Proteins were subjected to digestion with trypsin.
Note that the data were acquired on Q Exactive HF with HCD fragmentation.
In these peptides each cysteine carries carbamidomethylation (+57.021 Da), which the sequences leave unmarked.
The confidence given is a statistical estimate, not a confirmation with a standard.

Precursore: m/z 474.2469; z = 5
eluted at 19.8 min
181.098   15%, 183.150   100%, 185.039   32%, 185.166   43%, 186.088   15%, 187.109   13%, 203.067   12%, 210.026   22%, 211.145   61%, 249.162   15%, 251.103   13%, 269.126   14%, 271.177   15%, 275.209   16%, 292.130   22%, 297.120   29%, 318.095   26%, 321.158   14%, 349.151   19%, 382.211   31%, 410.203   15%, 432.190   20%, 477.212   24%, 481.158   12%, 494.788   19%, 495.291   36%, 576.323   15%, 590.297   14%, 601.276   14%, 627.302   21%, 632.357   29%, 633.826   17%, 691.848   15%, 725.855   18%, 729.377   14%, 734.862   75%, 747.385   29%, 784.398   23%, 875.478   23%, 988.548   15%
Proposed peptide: YQGAGIPLVSDDYLKDHGYKK
Confidence in the match: 99%
Also possible: none
Modifications: none
Elemental formula: C108H163N27O33
Mass error: +3.1 ppm
Matched intensity: 70%
Stretches of unproven order: Y1-Q2, A4-G5, P7-L8, S10-D11, G18-Y19
Ion assignments:
- 275.209: y2
- 495.291: y4
- 632.357: y5
- 747.385: y6
- 875.478: y7
- 988.548: y8
- 494.788: y8++
- 576.323: y9++
- 633.826: y10++
- 734.862: y12++
- 784.398: y13++
- 292.130: b2
- 349.151: b3
- 477.212: b5
- 590.297: b6
- 729.377: y6-H2O
- 725.855: y12-H2O++
- 321.158: a3
- 183.150: int(IP-CO)
- 186.088: int(QG)
- 187.109: int(VS)
- 203.067: int(SD)
- 211.145: int(IP)
- 318.095: int(SDD)
- 481.158: int(SDDY)
- 627.302: int(PLVSDD)